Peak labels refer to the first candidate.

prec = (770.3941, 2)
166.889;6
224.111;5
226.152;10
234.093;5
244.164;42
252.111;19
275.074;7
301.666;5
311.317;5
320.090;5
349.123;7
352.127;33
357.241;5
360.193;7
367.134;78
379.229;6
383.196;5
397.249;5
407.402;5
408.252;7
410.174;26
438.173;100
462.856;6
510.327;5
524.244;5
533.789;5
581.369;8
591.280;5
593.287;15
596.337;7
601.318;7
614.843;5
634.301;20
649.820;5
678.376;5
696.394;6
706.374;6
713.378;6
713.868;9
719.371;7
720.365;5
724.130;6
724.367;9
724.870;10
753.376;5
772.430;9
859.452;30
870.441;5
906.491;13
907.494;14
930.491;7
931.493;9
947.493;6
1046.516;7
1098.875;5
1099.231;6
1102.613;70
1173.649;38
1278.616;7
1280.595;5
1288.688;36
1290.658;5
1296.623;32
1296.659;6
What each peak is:
mz,ion
244.164,y2 +PK
593.287,y5 +SFD
706.374,y6 +L
906.491,y8 +LS
1102.613,y10 +PV
1173.649,y11 +A
1288.688,y12 +D
713.378,y13 2+ +H
252.111,b2 +(+57.02)-GH
367.134,b3 +D
438.173,b4 +A
634.301,b6 +PV
947.493,b9 +LSL
1296.623,b12 +SFD
349.123,b3-H2O
1278.616,b12-H2O
224.111,a2
510.327,internal PVLSL
907.494,y8 13C
Candidate: (+57.02)-GHDAPVLSLSFDPK
How sure: 0.80
Alternative assignments: GH(+57.02)DAPVLSLSFDPK - 0.05
Protein: WD repeat and HMG-box DNA-binding protein 1 (WDHD1, O75717)
Position in protein: 134-147
Organism: Homo sapiens
Precursor neutral mass: 1538.774 Da

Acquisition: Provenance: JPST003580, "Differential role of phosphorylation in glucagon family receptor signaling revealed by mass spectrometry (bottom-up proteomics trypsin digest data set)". Material from Homo sapiens was analysed. Recorded for this sample: strain: FreeStyle 293-F; material: cells; treatment: GIP (1-42); dose: 1 µM; time: 10 min. The sample was digested using trypsin.